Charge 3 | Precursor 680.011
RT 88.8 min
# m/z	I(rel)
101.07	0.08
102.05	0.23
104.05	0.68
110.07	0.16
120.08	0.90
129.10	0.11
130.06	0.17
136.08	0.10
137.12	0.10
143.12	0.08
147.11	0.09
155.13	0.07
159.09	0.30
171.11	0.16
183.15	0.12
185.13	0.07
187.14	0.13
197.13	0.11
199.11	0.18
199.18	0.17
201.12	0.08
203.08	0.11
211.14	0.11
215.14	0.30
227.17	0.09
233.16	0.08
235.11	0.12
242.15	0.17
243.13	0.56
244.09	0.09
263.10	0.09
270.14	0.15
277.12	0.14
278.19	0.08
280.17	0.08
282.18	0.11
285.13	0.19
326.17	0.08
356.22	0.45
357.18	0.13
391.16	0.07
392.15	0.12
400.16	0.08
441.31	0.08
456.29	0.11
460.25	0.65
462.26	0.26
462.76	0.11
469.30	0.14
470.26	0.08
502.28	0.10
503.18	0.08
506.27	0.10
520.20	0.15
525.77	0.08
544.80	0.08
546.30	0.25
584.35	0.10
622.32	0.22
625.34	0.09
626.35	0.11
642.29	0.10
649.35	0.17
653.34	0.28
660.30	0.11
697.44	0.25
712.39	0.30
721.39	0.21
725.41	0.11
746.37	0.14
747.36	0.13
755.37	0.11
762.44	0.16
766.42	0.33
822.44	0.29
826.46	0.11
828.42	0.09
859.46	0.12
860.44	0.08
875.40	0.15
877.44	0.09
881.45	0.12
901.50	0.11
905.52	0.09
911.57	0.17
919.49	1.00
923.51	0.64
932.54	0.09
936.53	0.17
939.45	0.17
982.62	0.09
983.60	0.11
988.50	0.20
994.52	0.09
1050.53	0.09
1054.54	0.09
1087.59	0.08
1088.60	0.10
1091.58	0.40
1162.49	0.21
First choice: IELIQDFEMPTVC[Carbamidomethyl]TTIK
Assignment confidence: 99%
Lower-ranked matches: none found
Elemental formula: C90H148N20O29S2
Calculated monoisotopic mass: 2037.0163 Da
Bonds covered: 11 of 16
Source protein: Nucleolar protein 10 (NOL10, Q9BSC4)
Order not fixed by the main ion series: I1-E2, Q5-D6, C13-I16
Interpreted peaks:
| m/z | ion |
|---|---|
| 919.49 | y8 |
| 120.08 | imm(F) |
| 104.05 | imm(M) |
| 460.25 | y8++ |
| 243.13 | b2 |
| 356.22 | b3 |
| 215.14 | a2 |
| 712.39 | b6 |
| 822.44 | y7 |
| 102.05 | imm(E) |
| 622.32 | y5 |
| 721.39 | y6 |
| 988.50 | b8 |
| 520.20 | int QDFE |
| 469.30 | b4 |
| 357.18 | int IQD |
| 392.15 | int DFE |
| 859.46 | b7 |
| 660.30 | int PTVC[Carbamidomethyl]TT |
| 129.10 | y1-H2O |
| 147.11 | y1 |
| 1050.53 | y9 |
| 525.77 | y9++ |
| 101.07 | imm(Q) |
| 441.31 | a4 |
| 470.26 | int LIQD |
| 391.16 | int QDF |

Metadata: Organism: Homo sapiens. Conditions of this sample: extract: whole proteome; method: triplex SILAC (light/medium/heavy), basic reversed-phase fractionation, Q Exactive; silac mix: light lenalidomide 1 uM, medium lenalidomide 10 uM, heavy DMSO; fraction: 14. The protease here was trypsin. Fragmentation was done with HCD.